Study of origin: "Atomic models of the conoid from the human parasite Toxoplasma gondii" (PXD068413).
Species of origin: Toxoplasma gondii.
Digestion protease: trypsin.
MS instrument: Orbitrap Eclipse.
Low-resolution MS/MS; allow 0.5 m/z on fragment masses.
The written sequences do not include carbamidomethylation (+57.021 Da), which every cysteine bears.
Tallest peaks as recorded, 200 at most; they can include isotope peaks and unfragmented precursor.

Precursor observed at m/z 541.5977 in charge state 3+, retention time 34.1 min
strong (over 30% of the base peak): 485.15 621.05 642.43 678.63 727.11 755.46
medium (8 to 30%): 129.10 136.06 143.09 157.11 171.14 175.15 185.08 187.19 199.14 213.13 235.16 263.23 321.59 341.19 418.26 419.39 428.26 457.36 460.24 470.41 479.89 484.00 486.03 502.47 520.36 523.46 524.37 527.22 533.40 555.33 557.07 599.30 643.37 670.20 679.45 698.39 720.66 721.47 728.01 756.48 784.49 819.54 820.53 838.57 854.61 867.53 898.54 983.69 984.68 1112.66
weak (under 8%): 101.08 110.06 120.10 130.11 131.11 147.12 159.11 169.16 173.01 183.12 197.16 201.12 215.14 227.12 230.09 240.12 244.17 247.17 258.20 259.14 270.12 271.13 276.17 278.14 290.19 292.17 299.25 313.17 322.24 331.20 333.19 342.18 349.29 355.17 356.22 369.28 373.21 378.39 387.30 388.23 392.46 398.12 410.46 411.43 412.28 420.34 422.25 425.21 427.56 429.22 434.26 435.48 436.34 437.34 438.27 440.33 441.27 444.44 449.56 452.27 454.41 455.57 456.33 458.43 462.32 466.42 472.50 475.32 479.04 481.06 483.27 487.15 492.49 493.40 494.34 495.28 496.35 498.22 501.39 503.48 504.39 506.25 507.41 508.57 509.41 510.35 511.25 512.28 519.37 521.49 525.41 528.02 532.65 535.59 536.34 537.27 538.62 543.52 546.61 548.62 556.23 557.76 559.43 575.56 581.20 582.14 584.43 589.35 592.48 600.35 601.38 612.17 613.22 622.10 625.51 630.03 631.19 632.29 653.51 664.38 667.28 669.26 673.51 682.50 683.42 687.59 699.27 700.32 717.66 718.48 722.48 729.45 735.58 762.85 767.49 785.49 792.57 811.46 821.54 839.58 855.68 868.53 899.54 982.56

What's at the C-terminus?
R = arginine.

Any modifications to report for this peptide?
No, none.

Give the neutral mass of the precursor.
1621.771 Da, i.e. (m/z − 1.00728) × 3.

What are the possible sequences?
VAPDGAEEVLSHQDR
Confidence in the match: 0.99

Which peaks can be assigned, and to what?
143.09 (a2); 171.14 (b2); 175.15 (y1); 290.19 (y2); 418.26 (y3); 440.33 (b5); 485.15 (y13^3+); 555.33 (y4); 556.23 (y4 isotope); 557.07 (y9^2+); 621.05 (y11^2+); 642.43 (y5); 643.37 (y5 isotope); 678.63 (y12^2+); 727.11 (y13^2+); 755.46 (y6); 756.48 (y6 isotope); 854.61 (y7); 855.68 (y7 isotope); 983.69 (y8); 984.68 (y8 isotope); 1112.66 (y9)

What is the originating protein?
Cwf18 pre-mRNA splicing factor protein (TGME49_279430, A0A125YTW8), residues 116 to 130.

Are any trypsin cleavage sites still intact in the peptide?
None.

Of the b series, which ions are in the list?
b2 and b5.

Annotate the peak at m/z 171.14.
The m/z 171.14 peak is b2, meaning the first 2 residues (VA), charge 1+.